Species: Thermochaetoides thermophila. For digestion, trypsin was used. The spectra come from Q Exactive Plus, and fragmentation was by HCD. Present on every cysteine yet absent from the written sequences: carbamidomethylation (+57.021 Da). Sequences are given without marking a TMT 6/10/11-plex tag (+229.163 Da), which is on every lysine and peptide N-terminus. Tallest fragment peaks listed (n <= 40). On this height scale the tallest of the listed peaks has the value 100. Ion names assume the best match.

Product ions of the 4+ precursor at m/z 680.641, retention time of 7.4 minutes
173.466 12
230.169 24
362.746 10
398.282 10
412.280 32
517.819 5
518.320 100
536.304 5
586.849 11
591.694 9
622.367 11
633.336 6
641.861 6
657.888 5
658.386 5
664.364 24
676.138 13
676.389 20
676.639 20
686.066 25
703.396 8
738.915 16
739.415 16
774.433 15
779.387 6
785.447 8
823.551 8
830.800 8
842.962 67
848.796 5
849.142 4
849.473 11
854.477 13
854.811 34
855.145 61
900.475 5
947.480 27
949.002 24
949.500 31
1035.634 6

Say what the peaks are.
536.304 = y2; 664.364 = y3; 779.387 = y4; 947.480 = y6; 703.396 = y8(2+); 738.915 = y9(2+); 774.433 = y10(2+); 842.962 = y11(2+); 900.475 = y12(2+); 949.002 = y13(2+); 362.746 = b2(2+); 823.551 = b3; 412.280 = b3(2+); 1035.634 = b5; 518.320 = b5(2+); 586.849 = b6(2+); 622.367 = b7(2+); 657.888 = b8(2+); 591.694 = b10(3+); 686.066 = b13(3+); 676.138 = parent-18(4+); 676.389 = parent-17(4+); 230.169 = cleaved tag; 658.386 = b8(2+) M+1; 676.639 = parent-17(4+) M+1; 739.415 = y9(2+) M+1; 949.500 = y13(2+) M+1

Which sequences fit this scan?
HKVPDHAATKPADQCK
ID confidence: confident, 99%

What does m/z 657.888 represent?
At m/z 657.888: b8(2+), corresponding to the first 8 residues (HKVPDHAA), charge 2+.

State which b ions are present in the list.
b2, b3, b5, b6, b7, b8, b10 and b13.

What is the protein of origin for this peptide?
Electron transfer flavoprotein-ubiquinone oxidoreductase (CTHT_0042730, G0SAL7, Chaetomium thermophilum), residues 513 to 528.